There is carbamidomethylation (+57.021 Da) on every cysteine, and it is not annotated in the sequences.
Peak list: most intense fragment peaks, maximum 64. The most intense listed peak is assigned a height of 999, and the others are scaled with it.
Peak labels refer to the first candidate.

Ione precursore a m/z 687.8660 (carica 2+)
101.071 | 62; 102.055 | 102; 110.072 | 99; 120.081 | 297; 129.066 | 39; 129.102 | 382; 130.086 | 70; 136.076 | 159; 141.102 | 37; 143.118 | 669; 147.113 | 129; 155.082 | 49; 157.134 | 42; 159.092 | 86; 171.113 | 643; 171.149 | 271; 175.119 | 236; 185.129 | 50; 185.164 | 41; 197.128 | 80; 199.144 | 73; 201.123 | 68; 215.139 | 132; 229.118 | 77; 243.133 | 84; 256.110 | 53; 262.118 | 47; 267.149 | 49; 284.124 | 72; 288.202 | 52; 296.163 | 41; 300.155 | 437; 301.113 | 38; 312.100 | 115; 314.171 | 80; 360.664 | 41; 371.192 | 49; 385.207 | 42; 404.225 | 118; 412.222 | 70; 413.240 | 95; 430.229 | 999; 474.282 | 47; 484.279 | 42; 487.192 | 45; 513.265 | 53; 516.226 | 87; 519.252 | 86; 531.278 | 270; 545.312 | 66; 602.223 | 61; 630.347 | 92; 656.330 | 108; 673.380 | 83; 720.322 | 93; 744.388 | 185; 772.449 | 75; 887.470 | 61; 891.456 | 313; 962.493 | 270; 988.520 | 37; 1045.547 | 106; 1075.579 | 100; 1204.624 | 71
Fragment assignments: 147.113 y1 +K, 430.229 y4 +PGE, 531.278 y5 +T, 630.347 y6 +V, 744.388 y7 +N, 891.456 y8 +F, 962.493 y9 +A, 1075.579 y10 +L, 1204.624 y11 +E, 171.113 b2 +AV, 300.155 b3 +E, 413.240 b4 +L, 484.279 b5 +A, 129.102 y1-H2O, 130.086 y1-NH3, 412.222 y4-H2O, 513.265 y5-H2O, 143.118 a2, 155.082 int. PG, 157.134 int. LA-CO, 185.129 int. LA, 201.123 int. VT, 215.139 int. EL-CO, 229.118 int. VE, 243.133 int. EL, 262.118 int. FN, 284.124 int. PGE, 296.163 int. ELA-H2O, 314.171 int. ELA, 102.055 E immonium, 120.081 F immonium
Potential peptides:
1. AVELAFNVTPGEK, very strong
Chemical formula: C62H99N15O20
Theoretical neutral mass: 1373.7191 Da
Mass error: -1.2 ppm
Intensity explained: 69%
Cleavages seen: 9 of 12
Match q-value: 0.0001
Taxon: Moorella thermoacetica
Observed mass: 1373.717 Da
Order not shown by the fragments: A1-V2, P10-E12

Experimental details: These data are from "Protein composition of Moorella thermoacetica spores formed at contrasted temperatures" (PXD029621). Species of origin: Moorella thermoacetica ATCC 39073. Sample conditions: strain: ATCC 39073; material: spores; treatment: sporulation at 55 °C; medium: meat liver agar; extract: total spore protein extract. Proteolysis: trypsin. Acquisition details: instrument Exactive Plus, fragmentation HCD.